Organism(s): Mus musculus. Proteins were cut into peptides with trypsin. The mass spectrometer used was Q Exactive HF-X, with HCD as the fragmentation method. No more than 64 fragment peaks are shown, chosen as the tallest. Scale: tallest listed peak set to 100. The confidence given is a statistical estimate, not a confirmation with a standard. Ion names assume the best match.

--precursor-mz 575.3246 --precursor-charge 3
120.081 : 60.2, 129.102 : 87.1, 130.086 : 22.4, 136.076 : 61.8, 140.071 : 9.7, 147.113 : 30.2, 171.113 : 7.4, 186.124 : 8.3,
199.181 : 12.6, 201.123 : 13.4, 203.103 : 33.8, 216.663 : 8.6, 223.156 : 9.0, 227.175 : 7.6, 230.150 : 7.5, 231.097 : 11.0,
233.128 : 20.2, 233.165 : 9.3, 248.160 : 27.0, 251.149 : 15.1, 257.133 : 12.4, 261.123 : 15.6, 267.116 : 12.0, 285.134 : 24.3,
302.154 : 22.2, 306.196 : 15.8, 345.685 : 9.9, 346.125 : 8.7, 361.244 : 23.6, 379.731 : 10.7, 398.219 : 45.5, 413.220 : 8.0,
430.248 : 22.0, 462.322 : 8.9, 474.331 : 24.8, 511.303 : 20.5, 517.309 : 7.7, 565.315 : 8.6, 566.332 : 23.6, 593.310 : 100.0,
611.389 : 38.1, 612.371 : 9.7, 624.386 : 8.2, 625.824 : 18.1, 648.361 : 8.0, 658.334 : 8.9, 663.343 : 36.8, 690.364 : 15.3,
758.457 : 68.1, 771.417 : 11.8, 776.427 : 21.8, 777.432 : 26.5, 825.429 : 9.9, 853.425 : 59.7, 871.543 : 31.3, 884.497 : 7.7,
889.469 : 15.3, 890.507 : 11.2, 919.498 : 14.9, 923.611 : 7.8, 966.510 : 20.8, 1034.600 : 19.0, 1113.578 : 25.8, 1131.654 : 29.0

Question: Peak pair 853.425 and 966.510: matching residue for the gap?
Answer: The difference is 113.085, which corresponds to leucine or isoleucine (L/I), residue mass 113.084.

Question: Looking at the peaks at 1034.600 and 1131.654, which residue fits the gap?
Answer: The separation is 97.054, consistent with proline (P) at residue mass 97.053.

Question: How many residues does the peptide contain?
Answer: Residues: 14.

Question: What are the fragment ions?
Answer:
593.310	b5
129.102	y1-H2O
758.457	y6
136.076	immonium Y
120.081	immonium F
853.425	b7
398.219	internal IFH
611.389	y5
871.543	y7
147.113	y1
1131.654	y9
248.160	y2
1113.578	b9
474.331	y4
285.134	internal FH
566.332	y9(2+)
361.244	y3
130.086	y1-NH3
302.154	internal GLM
430.248	b4
966.510	b8
511.303	internal IFHI
233.128	internal YP-CO
1034.600	y8
625.824	b10(2+)
306.196	y5(2+)
261.123	internal YP
690.364	b6
251.149	internal HI
199.181	internal IL-CO
771.417	internal PYIFHI
379.731	y6(2+)
825.429	a7
345.685	b6(2+)
223.156	internal HI-CO
658.334	internal PYIFH
565.315	a5
186.124	b2
413.220	b4-NH3
227.175	internal IL
230.150	y2-H2O
171.113	internal GL

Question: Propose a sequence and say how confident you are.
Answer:
#1 KGLMYPYIFHILTK (confidence 99%)

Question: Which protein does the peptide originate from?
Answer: Constitutive coactivator of PPAR-gamma-like protein 1 (FAM120A, Q6A0A9), residues 563 to 576.

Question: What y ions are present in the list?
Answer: y1, y2, y3, y4, y5, y6, y7, y8 and y9.

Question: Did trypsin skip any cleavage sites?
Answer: 1, on the C-terminal side of K1.

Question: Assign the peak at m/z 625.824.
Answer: Identity of m/z 625.824: b10(2+) - the first 10 residues (KGLMYPYIFH), charge 2+.